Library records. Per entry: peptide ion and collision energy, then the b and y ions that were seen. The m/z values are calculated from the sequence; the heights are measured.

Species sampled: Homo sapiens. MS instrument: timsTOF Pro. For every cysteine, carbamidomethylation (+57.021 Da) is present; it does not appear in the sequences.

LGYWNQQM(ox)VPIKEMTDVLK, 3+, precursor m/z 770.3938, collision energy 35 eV
1547.817  39 "y13"
1346.656  63 "b11"
1233.572  48 "b10"
1173.655  49 "y10"
1136.519  78 "b9"
1098.545  50 "y18^2"
1076.602  18 "y9"
1070.034  69 "y17^2"
1037.451  44 "b8"
988.503  100 "y16^2"
963.518  57 "y8"
895.463  91 "y15^2"
890.416  38 "b7"
838.442  42 "y14^2"
835.423  45 "y7"
774.412  56 "y13^2"
762.357  67 "b6"
710.383  70 "y12^2"
706.380  72 "y6"
636.865  86 "y11^2"
634.298  65 "b5"
587.331  69 "y10^2"
575.340  70 "y5"
520.255  73 "b4"
482.263  38 "y8^2"
359.265  34 "y3"
334.176  87 "b3"
260.197  54 "y2"

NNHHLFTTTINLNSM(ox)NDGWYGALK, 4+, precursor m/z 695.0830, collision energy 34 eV
1371.600  26 "y12"
1293.633  46 "b11"
1257.557  43 "y11"
1179.591  49 "b10"
1170.525  42 "y10"
1066.506  43 "b9"
1023.489  44 "y9"
965.459  31 "b8"
909.446  56 "y8"
864.411  100 "b7"
804.400  39 "b14^2"
794.420  58 "y7"
763.363  34 "b6"
742.846  41 "y13^2"
737.398  39 "y6"
703.862  66 "b12^2"
686.304  51 "y12^2"
647.320  71 "b11^2"
629.282  34 "y11^2"
616.295  59 "b5"
590.299  75 "b10^2"
551.319  81 "y5"
533.757  82 "b9^2"
503.211  95 "b4"
483.233  87 "b8^2"
455.227  12 "y8^2"
432.709  97 "b7^2"
388.255  32 "y4"
382.185  48 "b6^2"
366.152  25 "b3"
331.234  70 "y3"
308.651  49 "b5^2"

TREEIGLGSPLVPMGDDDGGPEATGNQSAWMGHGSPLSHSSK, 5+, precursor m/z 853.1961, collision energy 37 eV
1252.690  34 "b12"
1153.621  51 "b11"
1133.519  64 "y22^2"
1036.517  65 "y10"
1020.471  31 "y20^2"
984.953  100 "y19^2"
970.457  69 "b19^2"
943.484  26 "b9"
934.429  42 "y18^2"
905.918  43 "y17^2"
899.458  34 "y9"
856.452  60 "b8"
848.897  51 "y16^2"
799.431  58 "b7"
784.867  61 "y15^2"
755.405  61 "y7"
705.833  27 "y13^2"
686.347  28 "b6"
626.848  68 "b12^2"
612.793  52 "y12^2"
577.314  59 "b11^2"
545.268  29 "y5"
520.772  42 "b10^2"
321.177  31 "y3"

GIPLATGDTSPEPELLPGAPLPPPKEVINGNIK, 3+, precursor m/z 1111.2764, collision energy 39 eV
1476.290  35 "y29^2"
1440.771  60 "y28^2"
1390.247  50 "y27^2"
1305.753  94 "y12"
1304.223  89 "y25^2"
1253.699  70 "y24^2"
1210.183  78 "y23^2"
1139.558  60 "b12"
1111.647  100 "y10"
1097.136  62 "y21^2"
913.463  63 "b10"
871.004  55 "y17^2"
826.430  24 "b9"
758.448  70 "y14^2"
725.383  50 "b8"
658.388  42 "y6"
653.380  74 "y12^2"
610.356  58 "b7"
604.854  74 "y11^2"
553.334  78 "b6"
545.304  58 "y5"
452.287  69 "b5"
431.261  19 "y4"
381.250  72 "b4"
268.166  76 "b3"

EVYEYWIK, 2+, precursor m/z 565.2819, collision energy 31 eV
901.445  58 "y6"
738.382  28 "y5"
609.340  62 "y4"
521.224  43 "b4"
446.276  77 "y3"
392.182  100 "b3"
260.197  73 "y2"

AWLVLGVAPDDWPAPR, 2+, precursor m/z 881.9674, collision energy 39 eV
1491.763  19 "b14"
1293.659  16 "y12"
1180.575  24 "y11"
1137.594  10 "b11"
1123.553  20 "y10"
1024.485  56 "y9"
953.448  85 "y8"
907.540  11 "b9"
856.395  7 "y7"
810.487  13 "b8"
741.368  20 "y6"
739.450  19 "b7"
640.382  33 "b6"
626.341  35 "y5"
583.360  46 "b5"
470.276  33 "b4"
440.262  65 "y4"
371.208  100 "b3"
343.209  31 "y3"
272.172  19 "y2"
258.124  21 "b2"

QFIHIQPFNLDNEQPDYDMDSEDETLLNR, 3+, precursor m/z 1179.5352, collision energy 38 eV
1624.722  20 "b27^2"
1191.549  6 "y10"
1173.528  100 "b19^2"
1076.522  15 "y9"
989.490  33 "y8"
970.913  12 "y16^2"
968.963  48 "b16^2"
906.883  61 "y15^2"
862.923  54 "b14^2"
767.420  39 "b6"
619.838  86 "b10^2"
616.378  32 "y5"

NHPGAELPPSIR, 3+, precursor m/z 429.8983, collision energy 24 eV
719.347  46 "b7"
682.425  33 "y6"
606.263  84 "b6"
569.341  43 "y5"
477.220  14 "b5"
472.288  18 "y4"
375.235  79 "y3"
252.109  100 "b2"

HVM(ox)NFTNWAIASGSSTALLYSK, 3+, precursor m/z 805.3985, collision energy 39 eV
1297.700  43 "y13"
1184.616  8 "y12"
1117.488  38 "b9"
1113.579  14 "y11"
1046.451  45 "b8"
1026.547  49 "y10"
1009.494  62 "b19^2"
969.525  25 "y9"
882.493  35 "y8"
860.372  32 "b7"
795.461  39 "y7"
746.329  89 "b6"
723.335  55 "b13^2"
694.413  45 "y6"
651.308  40 "b11^2"
649.354  96 "y13^2"
645.281  75 "b5"
623.376  75 "y5"
615.790  57 "b10^2"
592.812  45 "y12^2"
559.248  70 "b9^2"
523.729  100 "b8^2"
510.292  82 "y4"
498.213  43 "b4"
397.208  79 "y3"
384.170  51 "b3"
323.144  88 "b5^2"
237.135  41 "b2"

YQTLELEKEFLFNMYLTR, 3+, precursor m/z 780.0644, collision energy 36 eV
1333.661  15 "y10"
1281.636  20 "b10"
1204.618  30 "y9"
1134.568  18 "b9"
1088.061  31 "y17^2"
1057.550  27 "y8"
1024.032  29 "y16^2"
944.466  27 "y7"
916.966  29 "y14^2"
877.430  21 "b7"
852.445  40 "y13^2"
797.397  33 "y6"
795.903  48 "y12^2"
748.388  37 "b6"
731.382  80 "y11^2"
683.354  20 "y5"
667.334  31 "y10^2"
641.322  16 "b10^2"
635.304  17 "b5"
567.787  68 "b9^2"
552.314  100 "y4"
506.261  28 "b4"
472.737  29 "y7^2"
399.202  26 "y6^2"
393.177  22 "b3"
389.251  39 "y3"
342.181  23 "y5^2"
292.129  26 "b2"
276.167  25 "y2"

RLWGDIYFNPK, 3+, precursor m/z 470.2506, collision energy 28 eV
904.468  7 "b7"
781.424  21 "y6"
741.404  17 "b6"
668.340  40 "y5"
628.320  100 "b5"
583.293  32 "b9^2"
513.293  54 "b4"
505.277  24 "y4"
456.272  11 "b3"
358.208  35 "y3"
270.192  24 "b2"
244.166  37 "y2"